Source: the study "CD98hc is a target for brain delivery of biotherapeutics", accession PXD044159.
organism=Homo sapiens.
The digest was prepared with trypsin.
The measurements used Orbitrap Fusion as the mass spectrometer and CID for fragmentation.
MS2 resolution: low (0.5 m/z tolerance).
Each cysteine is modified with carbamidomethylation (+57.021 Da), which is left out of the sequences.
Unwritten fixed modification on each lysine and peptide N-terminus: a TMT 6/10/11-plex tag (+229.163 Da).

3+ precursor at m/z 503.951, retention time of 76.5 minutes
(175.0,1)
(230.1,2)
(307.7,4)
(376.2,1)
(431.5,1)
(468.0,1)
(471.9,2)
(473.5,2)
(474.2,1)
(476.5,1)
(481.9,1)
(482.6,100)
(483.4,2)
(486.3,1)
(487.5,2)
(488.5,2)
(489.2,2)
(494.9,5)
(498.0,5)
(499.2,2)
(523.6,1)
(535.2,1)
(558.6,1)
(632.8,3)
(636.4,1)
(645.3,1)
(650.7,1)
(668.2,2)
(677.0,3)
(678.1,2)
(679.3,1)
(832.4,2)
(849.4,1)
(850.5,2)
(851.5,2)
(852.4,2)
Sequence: LRDFTLAM(ox)AAR (good)
Chemical formula: C63[13C]4H113N18[15N]O18S | Monoisotopic mass: 1508.8336 Da | Share of listed intensity explained: 4% | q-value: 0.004 | Protein's organism: Homo sapiens
Peak labels:
* 307.7 = b3²⁺
* 632.8 = b9²⁺